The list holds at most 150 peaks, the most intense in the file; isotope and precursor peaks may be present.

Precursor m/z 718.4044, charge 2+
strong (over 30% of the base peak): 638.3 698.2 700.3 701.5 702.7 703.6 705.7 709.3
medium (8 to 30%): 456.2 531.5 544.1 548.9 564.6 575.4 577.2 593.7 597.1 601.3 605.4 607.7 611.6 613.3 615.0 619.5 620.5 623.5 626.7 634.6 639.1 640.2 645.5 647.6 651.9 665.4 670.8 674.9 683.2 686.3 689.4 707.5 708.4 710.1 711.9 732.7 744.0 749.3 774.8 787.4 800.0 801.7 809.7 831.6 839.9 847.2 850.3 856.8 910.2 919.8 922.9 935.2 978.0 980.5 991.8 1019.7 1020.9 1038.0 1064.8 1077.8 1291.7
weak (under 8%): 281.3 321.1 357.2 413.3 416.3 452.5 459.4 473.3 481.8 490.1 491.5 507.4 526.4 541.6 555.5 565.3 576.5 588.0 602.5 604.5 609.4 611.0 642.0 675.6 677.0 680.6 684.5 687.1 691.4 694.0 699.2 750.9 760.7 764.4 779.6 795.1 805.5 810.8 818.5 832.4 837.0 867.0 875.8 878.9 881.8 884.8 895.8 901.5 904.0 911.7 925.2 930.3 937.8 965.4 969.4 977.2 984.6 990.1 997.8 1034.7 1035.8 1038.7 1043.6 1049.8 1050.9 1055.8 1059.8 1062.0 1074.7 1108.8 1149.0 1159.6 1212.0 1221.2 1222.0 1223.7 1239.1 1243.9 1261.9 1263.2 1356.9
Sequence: ITLADLGM[Oxidation]FVAIR, fairly confident
Formula: C65H110N16O18S
Intensity explained: 6%
Bond coverage: 3 of 12
Annotated peaks:
605.4 y5
611.6 y11++
684.5 b7
609.4 b6-H2O
709.3 precursor-H2O++

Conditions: The analysed material came from Selaginella moellendorffii. The proteins underwent trypsin digestion. The experiment used Orbitrap Fusion Lumos as its mass spectrometer. Fragment tolerance: 0.5 m/z.